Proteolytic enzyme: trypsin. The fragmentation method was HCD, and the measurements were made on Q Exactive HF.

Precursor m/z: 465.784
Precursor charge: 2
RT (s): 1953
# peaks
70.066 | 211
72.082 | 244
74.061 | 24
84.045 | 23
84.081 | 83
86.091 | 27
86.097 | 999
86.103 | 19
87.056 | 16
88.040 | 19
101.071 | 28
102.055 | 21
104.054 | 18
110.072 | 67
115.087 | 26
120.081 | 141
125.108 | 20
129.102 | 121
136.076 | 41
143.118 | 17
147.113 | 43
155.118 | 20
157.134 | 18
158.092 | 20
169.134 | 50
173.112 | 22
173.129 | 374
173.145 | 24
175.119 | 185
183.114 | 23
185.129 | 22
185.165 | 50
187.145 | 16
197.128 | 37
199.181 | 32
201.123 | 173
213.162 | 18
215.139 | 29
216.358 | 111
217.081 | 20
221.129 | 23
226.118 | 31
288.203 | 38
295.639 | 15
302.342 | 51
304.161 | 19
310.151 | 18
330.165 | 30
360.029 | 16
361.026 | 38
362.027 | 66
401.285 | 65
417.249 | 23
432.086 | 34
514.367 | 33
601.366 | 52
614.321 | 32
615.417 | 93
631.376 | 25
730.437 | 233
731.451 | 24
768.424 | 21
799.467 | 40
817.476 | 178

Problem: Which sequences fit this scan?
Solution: LSDTLIIR, 0.99

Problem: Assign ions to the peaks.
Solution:
m/z 74.061: Imm-T
m/z 86.097: Imm-L/I
m/z 88.040: Imm-D
m/z 158.092: y1-NH3
m/z 173.129: a2
m/z 175.119: y1
m/z 183.114: b2-H2O
m/z 187.145: TL-CO internal
m/z 197.128: TL-H2O internal
m/z 201.123: b2
m/z 215.139: TL internal
m/z 217.081: DT internal
m/z 288.203: y2
m/z 330.165: DTL internal
m/z 401.285: y3
m/z 514.367: y4
m/z 615.417: y5
m/z 730.437: y6
m/z 799.467: y7-H2O
m/z 817.476: y7

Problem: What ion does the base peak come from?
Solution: Assignment for m/z 86.097: Imm-L/I, i.e. the immonium ion of leucine or isoleucine.